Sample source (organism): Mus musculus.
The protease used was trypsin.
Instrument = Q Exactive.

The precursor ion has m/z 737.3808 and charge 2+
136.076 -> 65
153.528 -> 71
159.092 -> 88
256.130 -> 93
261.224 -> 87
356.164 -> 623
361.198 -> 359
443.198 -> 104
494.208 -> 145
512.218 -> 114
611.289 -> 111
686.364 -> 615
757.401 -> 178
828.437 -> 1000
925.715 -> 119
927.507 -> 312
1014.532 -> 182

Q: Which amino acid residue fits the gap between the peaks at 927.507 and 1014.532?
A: A difference of 87.025 is observed; it matches serine (S), residue mass 87.032.

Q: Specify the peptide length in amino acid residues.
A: A total of 13 residues.

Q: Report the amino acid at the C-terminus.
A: Arginine (R).

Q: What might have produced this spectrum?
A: C(cam)VLSSVAAPVEWR (0.99)

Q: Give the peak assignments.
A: y2 at 361.198, y5 at 686.364, y6 at 757.401, y7 at 828.437, y8 at 927.507, y9 at 1014.532, immonium W at 159.092

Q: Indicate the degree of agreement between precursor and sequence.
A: The computed m/z is 737.3796; the error is therefore +1.7 ppm.

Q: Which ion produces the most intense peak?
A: The peak at m/z 828.437 is assigned to y7, which represents the last 7 residues (AAPVEWR), charge 1+.

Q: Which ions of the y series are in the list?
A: y2, y5, y6, y7, y8 and y9.